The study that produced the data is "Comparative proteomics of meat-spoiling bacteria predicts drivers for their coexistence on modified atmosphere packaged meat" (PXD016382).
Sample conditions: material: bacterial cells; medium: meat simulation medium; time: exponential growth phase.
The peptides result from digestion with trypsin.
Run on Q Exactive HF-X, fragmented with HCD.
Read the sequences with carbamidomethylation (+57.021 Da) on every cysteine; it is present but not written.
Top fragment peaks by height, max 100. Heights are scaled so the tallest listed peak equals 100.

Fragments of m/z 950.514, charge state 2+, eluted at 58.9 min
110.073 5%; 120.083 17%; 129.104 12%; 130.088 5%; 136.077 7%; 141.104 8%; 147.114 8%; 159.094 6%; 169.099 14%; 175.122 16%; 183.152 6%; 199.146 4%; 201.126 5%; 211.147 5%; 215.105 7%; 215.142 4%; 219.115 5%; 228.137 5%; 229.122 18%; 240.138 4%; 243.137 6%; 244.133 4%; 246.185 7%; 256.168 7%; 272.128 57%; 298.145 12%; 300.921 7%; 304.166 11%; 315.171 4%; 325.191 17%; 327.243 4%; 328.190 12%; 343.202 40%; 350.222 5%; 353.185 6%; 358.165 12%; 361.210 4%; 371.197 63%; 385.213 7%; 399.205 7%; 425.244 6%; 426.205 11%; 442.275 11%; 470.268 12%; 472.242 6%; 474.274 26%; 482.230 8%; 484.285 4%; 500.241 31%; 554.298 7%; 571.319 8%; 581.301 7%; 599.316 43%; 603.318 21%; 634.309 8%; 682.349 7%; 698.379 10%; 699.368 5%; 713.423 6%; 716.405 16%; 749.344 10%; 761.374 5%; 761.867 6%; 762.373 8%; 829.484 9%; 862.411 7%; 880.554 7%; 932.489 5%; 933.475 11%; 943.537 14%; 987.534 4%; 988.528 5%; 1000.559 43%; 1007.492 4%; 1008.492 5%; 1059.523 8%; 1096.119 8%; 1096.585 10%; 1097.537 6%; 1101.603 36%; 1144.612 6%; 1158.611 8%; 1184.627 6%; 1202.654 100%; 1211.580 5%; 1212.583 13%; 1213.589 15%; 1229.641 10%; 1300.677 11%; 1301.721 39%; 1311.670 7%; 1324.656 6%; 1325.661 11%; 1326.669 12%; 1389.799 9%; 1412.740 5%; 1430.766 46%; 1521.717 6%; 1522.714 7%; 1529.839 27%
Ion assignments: 175.122 = y1 +R, 304.166 = y2 +E, 474.274 = y4 +GI, 603.318 = y5 +E, 716.405 = y6 +L, 829.484 = y7 +L, 943.537 = y8 +N, 1000.559 = y9 +G, 1101.603 = y10 +T, 1202.654 = y11 +T, 1301.721 = y12 +V, 1430.766 = y13 +E, 1529.839 = y14 +V, 215.105 = b2 +VD, 272.128 = b3 +G, 371.197 = b4 +V, 470.268 = b5 +V, 599.316 = b6 +E, 698.379 = b7 +V, 1184.627 = b12, 699.368 = y6-NH3, 353.185 = b4-H2O, 581.301 = b6-H2O, 244.133 = a3, 343.202 = a4, 442.275 = a5, 571.319 = a6, 199.146 = int. VV, 201.126 = int. VT, 215.142 = int. LE-CO, 228.137 = int. NL, 229.122 = int. VE, 243.137 = int. LE, 256.168 = int. GVV, 328.190 = int. VVE, 385.213 = int. GVVE
Ranked matches:
* VDGVVEVTTGNLLEGIER - strong, 90%
Mods: none; Calculated mass: 1898.9949 Da; Backbone bonds with an ion: 15 of 17; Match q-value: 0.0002; From protein: Ribosomal protein L11 methyltransferase (prmA, A0A1D2L8J4); Residues: 223-240; Observed mass: 1899.013 Da; Residues the ladder does not order: V1-D2, G15-I16